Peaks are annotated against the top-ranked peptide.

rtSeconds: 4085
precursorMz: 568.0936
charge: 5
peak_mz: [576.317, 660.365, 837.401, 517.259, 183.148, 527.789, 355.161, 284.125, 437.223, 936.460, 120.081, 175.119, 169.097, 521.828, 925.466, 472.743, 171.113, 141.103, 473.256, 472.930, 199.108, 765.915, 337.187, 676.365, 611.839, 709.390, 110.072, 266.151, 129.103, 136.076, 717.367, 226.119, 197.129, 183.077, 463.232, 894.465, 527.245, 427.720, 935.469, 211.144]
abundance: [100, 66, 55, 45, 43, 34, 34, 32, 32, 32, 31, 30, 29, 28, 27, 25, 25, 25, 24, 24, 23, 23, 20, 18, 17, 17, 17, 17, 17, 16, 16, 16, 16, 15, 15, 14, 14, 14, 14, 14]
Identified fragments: 175.119: y1; 183.077: b2-H2O; 226.119: int. PAG; 266.151: int. APP; 284.125: b3-H2O; 337.187: int. APPA; 355.161: b4-H2O; 472.930: y13^3; 527.245: b6-H2O; 527.789: y9^2; 576.317: y10^2; 611.839: y11^2; 660.365: y12^2; 765.915: y15^2; 894.465: y18^2
Call: [+42.0106]-SATAATAPPAAPAGEGGPPAPPPNLTSNRR
How sure: probable, 90%
Not ruled out: n/a
Modified residues: acetylation on the N-terminus; Precursor mass error: +1.8 ppm; Explained intensity: 43%; Cleavages seen: 8 of 29; Protein's organism: Homo sapiens; Order not fixed by the main ion series: S1-P12, A13-E15, P22-R29

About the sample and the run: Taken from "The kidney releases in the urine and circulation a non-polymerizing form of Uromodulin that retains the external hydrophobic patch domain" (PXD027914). Species sampled: Homo sapiens. The study asks whether a non-polymerizing form of uromodulin that keeps the external hydrophobic patch (THP+EHP) exists in urine and serum. Uromodulin was immunoprecipitated from human urine (after removing polymerizing THP) or from serum and digested with trypsin or chymotrypsin to map its C terminus by LC-MS/MS with different fragmentation modes. Sample conditions: material: urine; method: Orbitrap Exploris 480, FAIMS 3 compensation voltages, 180 min gradient. Proteolysis: trypsin. The data were collected using HCD fragmentation.